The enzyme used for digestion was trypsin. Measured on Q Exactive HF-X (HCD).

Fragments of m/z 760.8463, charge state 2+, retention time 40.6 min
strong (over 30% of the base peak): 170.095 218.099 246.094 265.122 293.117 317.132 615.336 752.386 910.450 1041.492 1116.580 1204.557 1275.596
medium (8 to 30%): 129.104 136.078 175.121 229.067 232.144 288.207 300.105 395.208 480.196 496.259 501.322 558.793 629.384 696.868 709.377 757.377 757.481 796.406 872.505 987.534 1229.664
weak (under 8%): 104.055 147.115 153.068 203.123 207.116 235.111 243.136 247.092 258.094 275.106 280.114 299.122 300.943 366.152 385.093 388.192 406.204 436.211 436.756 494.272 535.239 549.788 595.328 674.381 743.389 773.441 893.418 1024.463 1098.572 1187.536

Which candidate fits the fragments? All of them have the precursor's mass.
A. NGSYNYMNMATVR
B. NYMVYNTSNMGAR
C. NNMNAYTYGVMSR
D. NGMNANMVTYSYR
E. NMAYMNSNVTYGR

Candidate E.

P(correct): 0.99
Peaks accounted for: b2 (246.094); b3 (317.132); y10 (1204.557); y9 (1041.492); y8 (910.450); a2 (218.099); y11 (1275.596); int TY (265.122); y4 (496.259); y1 (175.121); y7 (796.406); imm. Y (136.078); y2 (232.144); b4 (480.196); b3-NH3 (300.105); y6 (709.377); y3 (395.208); b2-NH3 (229.067); imm. M (104.055); y5 (595.328); y8-NH3 (893.418); int AY (235.111); int AY-CO (207.116); y9-NH3 (1024.463); y10-NH3 (1187.536); int MAY (366.152); b3-H2O (299.122)